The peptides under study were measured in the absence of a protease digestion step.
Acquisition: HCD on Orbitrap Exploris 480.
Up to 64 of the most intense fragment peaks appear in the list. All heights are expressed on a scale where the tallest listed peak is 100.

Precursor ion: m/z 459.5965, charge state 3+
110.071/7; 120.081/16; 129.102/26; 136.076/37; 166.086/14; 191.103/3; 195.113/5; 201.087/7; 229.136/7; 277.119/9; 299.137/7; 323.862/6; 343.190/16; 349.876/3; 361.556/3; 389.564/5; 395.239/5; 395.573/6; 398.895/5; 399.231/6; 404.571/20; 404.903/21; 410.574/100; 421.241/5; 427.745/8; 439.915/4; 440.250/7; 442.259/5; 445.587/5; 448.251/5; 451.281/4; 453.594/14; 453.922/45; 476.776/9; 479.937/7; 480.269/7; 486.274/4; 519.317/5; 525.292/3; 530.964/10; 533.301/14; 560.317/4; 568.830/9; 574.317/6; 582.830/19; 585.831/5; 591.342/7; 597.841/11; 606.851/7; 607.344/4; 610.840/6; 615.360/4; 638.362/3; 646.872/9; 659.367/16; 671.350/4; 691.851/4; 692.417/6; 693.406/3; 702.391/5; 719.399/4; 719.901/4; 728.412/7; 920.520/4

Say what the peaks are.
166.086 -> y1 +F, 920.520 -> y7, 610.840 -> y10²⁺ +SGR, 229.136 -> b4²⁺, 343.190 -> b6²⁺ +LD, 421.241 -> b7²⁺ +R, 277.119 -> y2-H2O, 476.776 -> b8-NH3²⁺, 597.841 -> b10-NH3²⁺, 453.594 -> prec-H2O³⁺, 453.922 -> prec-NH3³⁺, 120.081 -> Imm-F

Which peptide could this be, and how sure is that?
RSGRLDRKIEF, probability 99%